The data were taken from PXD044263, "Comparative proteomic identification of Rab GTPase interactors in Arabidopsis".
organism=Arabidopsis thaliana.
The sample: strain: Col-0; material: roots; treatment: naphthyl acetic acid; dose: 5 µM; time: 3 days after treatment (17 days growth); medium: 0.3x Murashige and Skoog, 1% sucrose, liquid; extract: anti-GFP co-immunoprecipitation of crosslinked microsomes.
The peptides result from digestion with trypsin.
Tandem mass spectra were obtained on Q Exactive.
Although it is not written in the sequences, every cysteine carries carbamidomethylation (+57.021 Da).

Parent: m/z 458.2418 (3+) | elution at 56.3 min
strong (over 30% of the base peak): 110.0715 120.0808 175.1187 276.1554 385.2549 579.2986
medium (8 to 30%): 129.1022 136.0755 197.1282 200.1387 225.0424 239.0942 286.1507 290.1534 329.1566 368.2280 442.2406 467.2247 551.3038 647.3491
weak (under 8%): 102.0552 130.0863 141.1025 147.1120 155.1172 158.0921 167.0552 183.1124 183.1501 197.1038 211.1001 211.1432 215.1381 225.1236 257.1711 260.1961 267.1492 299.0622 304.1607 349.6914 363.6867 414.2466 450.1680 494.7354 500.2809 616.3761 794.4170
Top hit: GRDLHFFDPLR
Match confidence: confident, 99%
Other contenders: none found
Modified residues: none | Matched intensity: 65% | Backbone bonds with an ion: 7 of 10 | Observed mass: 1371.704 Da | Stretches of unproven order: G1-D3, P9-L10
Fragment annotation: 110.0715 [Imm-H], 120.0808 [Imm-F], 158.0921 [y1-NH3], 175.1187 [y1], 183.1501 [internal PL-CO], 197.1038 [b2-NH3], 211.1432 [internal PL], 290.1534 [b5(2+)], 329.1566 [b3], 363.6867 [b6(2+)], 368.2280 [y3-NH3], 385.2549 [y3], 414.2466 [a4], 442.2406 [b4], 494.7354 [b8(2+)], 500.2809 [y4], 551.3038 [a5], 579.2986 [b5], 647.3491 [y5], 794.4170 [y6]